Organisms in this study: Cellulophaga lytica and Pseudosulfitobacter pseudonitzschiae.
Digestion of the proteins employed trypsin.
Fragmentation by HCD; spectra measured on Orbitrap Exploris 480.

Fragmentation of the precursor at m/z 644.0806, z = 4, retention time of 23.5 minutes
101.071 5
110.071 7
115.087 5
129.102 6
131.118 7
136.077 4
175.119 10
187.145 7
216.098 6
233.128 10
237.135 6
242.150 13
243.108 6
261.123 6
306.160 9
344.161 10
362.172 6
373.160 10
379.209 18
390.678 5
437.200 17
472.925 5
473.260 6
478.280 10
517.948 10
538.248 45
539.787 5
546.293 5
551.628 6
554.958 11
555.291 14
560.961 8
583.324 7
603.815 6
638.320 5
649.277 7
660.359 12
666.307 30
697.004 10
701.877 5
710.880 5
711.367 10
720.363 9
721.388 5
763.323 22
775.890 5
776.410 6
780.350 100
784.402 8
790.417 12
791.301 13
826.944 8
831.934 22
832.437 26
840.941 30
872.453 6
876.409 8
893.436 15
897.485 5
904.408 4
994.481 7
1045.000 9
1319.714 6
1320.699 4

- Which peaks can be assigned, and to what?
  101.071 -> imm. Q, 110.071 -> imm. H, 136.077 -> imm. Y, 175.119 -> y(1), 233.128 -> int PY-CO, 237.135 -> int HV, 242.150 -> b(2), 243.108 -> int NQ, 261.123 -> int PY, 306.160 -> y(2), 344.161 -> int PYT-H2O, 362.172 -> int PYT, 379.209 -> b(3), 390.678 -> y(6)++, 437.200 -> y(3), 472.925 -> b(13)+++, 473.260 -> b(13)+++ isotope, 478.280 -> b(4), 538.248 -> y(4), 560.961 -> b(15)+++, 603.815 -> b(11)++, 649.277 -> y(5)-NH3, 660.359 -> b(12)++, 666.307 -> y(5), 763.323 -> y(6)-NH3, 780.350 -> y(6), 790.417 -> b(14)++, 831.934 -> b(15)-H2O++, 832.437 -> b(15)-H2O++ isotope, 840.941 -> b(15)++, 876.409 -> y(7)-NH3, 893.436 -> y(7), 897.485 -> b(16)++, 994.481 -> y(8), 1319.714 -> b(12)

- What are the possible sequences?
  IQHVKDANGKDLPYTINQTMMR
Estimated confidence: almost certain, 99%

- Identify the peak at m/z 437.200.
  The identity of the m/z 437.200 peak is y(3): the last 3 residues (MMR), charge 1+.

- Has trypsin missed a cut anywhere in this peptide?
  The peptide has 2, after K5 and K10.